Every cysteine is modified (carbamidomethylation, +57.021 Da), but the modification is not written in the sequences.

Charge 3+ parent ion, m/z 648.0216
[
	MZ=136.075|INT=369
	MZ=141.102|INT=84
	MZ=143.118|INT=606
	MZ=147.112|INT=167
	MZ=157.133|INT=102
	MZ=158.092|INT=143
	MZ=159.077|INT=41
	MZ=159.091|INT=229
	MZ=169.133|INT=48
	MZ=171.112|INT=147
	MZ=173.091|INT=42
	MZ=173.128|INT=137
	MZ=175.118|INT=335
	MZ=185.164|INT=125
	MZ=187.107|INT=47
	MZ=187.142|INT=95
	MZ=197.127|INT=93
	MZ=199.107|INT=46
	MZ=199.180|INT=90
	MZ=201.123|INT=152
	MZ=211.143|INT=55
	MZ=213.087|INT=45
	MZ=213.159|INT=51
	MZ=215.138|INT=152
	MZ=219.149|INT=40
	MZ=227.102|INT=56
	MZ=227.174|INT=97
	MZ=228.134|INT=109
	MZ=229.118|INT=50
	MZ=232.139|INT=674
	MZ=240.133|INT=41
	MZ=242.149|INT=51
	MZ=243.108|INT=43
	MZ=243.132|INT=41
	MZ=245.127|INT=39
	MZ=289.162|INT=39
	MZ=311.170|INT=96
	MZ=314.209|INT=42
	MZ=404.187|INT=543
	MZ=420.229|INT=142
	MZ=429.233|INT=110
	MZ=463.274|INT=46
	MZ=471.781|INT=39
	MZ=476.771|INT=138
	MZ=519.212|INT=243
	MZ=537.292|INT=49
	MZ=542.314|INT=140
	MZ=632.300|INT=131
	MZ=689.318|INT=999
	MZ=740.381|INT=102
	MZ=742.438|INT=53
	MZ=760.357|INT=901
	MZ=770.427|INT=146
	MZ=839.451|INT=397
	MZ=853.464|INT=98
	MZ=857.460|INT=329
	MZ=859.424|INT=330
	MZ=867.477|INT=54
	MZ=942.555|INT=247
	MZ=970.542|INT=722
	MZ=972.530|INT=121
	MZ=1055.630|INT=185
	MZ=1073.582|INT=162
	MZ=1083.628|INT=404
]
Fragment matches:
* 143.118 = int VA-CO
* 158.092 = y1-NH3
* 171.112 = int VA
* 173.128 = int SL-CO
* 175.118 = y1
* 185.164 = int LV-CO
* 187.107 = int VS
* 199.180 = int LL-CO
* 201.123 = int SL
* 213.159 = int LV
* 227.174 = int LL
* 228.134 = int VAG
* 229.118 = int LD
* 232.139 = y2
* 242.149 = int AGL
* 245.127 = int PF
* 314.209 = int SLL
* 404.187 = y4
* 420.229 = b9-H2O++
* 429.233 = b9++
* 476.771 = b10-H2O++
* 519.212 = y5
* 542.314 = b11++
* 632.300 = y6
* 689.318 = y7
* 742.438 = a8
* 760.357 = y8
* 770.427 = b8
* 839.451 = b9-H2O
* 857.460 = b9
* 859.424 = y9
* 970.542 = b10
* 1055.630 = a11
* 1083.628 = b11
Peptide: GGVRPFGVSLLVAGLDGDGR - 99%
Modified residues: none
Formula: C85H140N26O26
Monoisotopic mass: 1941.0432 Da
Precursor error: -0.1 ppm
Bonds covered: 11 of 19
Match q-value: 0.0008
From protein: Proteasome alpha-type subunits domain-containing protein (PHATRDRAFT_49897, B7GC84)
Position in protein: 125-144
Observed mass: 1941.043 Da
Residues the ladder does not order: G1-V8, G17-D18

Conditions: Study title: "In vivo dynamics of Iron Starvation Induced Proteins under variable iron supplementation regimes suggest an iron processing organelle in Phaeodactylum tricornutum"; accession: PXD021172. Sampled organism(s): Phaeodactylum tricornutum. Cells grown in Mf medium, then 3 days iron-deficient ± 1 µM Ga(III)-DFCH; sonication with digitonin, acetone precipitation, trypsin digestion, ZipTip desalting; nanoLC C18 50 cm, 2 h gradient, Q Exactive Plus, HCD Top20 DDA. Experimental condition: material: cells. Proteins were proteolysed with trypsin. Acquisition instrument: Q Exactive Plus.